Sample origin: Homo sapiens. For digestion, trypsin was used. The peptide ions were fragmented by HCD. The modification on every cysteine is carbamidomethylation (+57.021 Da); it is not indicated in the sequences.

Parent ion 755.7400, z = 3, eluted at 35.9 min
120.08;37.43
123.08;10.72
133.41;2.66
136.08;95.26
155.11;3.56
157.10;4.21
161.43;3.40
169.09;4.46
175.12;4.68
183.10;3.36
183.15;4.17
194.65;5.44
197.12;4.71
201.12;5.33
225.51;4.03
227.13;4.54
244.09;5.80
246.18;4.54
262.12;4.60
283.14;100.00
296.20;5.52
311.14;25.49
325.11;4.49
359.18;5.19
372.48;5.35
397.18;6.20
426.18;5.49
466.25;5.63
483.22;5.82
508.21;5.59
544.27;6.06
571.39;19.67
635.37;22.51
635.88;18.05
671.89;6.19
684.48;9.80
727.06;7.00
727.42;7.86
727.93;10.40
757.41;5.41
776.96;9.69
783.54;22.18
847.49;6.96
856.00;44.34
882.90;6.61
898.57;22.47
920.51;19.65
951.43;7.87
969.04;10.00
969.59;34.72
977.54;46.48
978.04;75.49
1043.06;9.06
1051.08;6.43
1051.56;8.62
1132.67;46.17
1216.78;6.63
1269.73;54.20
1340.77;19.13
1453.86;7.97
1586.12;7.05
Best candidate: YFNEGTVLAHYADVLGLLLR isolated at M+1
Match probability: 80%
Lower-ranked matches: YFN[Deamidated]EGTVLAHYADVLGLLLR - 10%
The 1 Da shift has two readings: isotope or deamidation.
Protein: Helicase-like transcription factor (HLTF, Q14527); Observed mass: 2264.198 Da (M+1 peak)
Peaks accounted for for the first candidate: 175.12 [y1] | 571.39 [y5] | 684.48 [y6] | 783.54 [y7] | 898.57 [y8] | 969.59 [y9] | 1132.67 [y10] | 1269.73 [y11] | 635.37 [y11++] | 1340.77 [y12] | 1453.86 [y13] | 727.42 [y13++] | 776.96 [y14++] | 856.00 [y16++] | 920.51 [y17++] | 977.54 [y18++] | 1051.08 [y19++] | 311.14 [b2] | 847.49 [y16-NH3++] | 969.04 [y18-NH3++] | 283.14 [a2] | 397.18 [a3] | 201.12 [internal TV] | 244.09 [internal NE] | 262.12 [internal FN] | 120.08 [imm F] | 136.08 [imm Y] | 727.93 [y13++ iso1] | 978.04 [y18++ iso1]